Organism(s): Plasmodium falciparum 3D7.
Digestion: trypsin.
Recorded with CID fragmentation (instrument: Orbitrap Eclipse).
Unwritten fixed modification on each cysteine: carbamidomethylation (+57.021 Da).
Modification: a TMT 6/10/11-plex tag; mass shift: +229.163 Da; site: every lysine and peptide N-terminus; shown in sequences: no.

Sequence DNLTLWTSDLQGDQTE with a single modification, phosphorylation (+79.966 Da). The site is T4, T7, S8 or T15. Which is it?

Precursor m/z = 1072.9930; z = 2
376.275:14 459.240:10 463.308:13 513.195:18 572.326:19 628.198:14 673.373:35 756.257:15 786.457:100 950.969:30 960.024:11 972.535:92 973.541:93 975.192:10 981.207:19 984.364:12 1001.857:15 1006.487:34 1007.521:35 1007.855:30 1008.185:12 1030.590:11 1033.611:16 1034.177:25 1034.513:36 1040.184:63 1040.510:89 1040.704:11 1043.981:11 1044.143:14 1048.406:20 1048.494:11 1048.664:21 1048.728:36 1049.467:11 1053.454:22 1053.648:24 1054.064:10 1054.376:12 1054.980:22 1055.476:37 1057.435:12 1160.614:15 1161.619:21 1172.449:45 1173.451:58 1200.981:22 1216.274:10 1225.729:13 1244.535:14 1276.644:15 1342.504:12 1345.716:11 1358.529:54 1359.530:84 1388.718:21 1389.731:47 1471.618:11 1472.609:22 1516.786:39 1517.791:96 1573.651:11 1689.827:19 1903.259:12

The modification is on T15: DNLTLWTSDLQGDQT(+79.97)E. Judged by b8 at 1160.614, b10 at 1388.718 and b11 at 1516.786, the fit is to T15 and not to S8. Placement on T15 fits b8 at 1160.614, b10 at 1388.718 and b11 at 1516.786; placement on T7 does not. Evidence: b5 at 786.457, b6 at 972.535 and b11 at 1516.786. Fits T15. Does not fit T4.

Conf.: 0.90
Fragment assignments: 459.240 [b2]; 572.326 [b3]; 673.373 [b4]; 786.457 [b5]; 972.535 [b6]; 973.541 [b6 iso1]; 1054.376 [y9-H2O]; 1160.614 [b8]; 1161.619 [b8 iso1]; 1388.718 [b10]; 1472.609 [y12]; 1516.786 [b11]; 1573.651 [y13]